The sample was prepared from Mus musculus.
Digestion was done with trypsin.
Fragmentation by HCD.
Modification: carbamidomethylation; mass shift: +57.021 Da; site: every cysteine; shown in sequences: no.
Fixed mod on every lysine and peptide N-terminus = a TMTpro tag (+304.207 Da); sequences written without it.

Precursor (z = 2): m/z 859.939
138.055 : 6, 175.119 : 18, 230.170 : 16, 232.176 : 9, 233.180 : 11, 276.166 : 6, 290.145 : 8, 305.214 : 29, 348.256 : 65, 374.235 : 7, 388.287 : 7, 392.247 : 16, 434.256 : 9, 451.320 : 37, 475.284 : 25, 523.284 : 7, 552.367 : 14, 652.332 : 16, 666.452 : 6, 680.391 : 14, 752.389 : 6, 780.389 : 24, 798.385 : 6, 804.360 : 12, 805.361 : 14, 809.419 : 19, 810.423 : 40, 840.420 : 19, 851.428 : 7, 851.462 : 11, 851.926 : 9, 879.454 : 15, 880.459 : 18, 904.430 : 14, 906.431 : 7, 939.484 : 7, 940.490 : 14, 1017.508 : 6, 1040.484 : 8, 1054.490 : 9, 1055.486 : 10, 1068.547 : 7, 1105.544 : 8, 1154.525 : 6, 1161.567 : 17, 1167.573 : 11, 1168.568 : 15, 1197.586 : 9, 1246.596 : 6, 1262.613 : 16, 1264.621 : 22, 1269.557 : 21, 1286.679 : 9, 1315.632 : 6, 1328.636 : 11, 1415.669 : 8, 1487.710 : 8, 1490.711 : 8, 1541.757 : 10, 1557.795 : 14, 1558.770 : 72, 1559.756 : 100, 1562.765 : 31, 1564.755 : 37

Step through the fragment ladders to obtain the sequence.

The 2+ precursor at m/z 859.939 corresponds to a neutral mass of 1717.863 Da.

y ladder, read from the C-terminal end, beginning with water plus a proton (19.018):
y1 451.320: +432.302 = K(+304.21)
y? 680.391: +229.071 = a gap that could be D + N
y? 840.420: +160.029 = C(+57.02)
y? 939.484: +99.064 = V
Intact peptide (MH+) less the final y ion: 779.39 = a stretch of undetermined residues

b ladder from the N-terminus, baseline proton = 1.007:
b1 392.247: +391.240 = S with the terminal +304.21
b2 523.284: +131.037 = M
b3 652.332: +129.048 = E
b4 780.389: +128.057 = Q
b5 879.454: +99.065 = V

From these steps alone: SMEQVC{229.071}K.

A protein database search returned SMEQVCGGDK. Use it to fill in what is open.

Gap 229.071 -> GGD (229.070)
Its calculated mass is 1717.862 Da, and the precursor gives 1717.863.

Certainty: 0.99
Identified fragments: 451.320 is y(1), 680.391 is y(4), 840.420 is y(5), 939.484 is y(6), 392.247 is b(1), 523.284 is b(2), 652.332 is b(3), 780.389 is b(4), 879.454 is b(5), 752.389 is a(4), 851.462 is a(5), 851.428 is precursor-NH3^2, 305.214 is intact tag, 851.926 is precursor-NH3^2 13C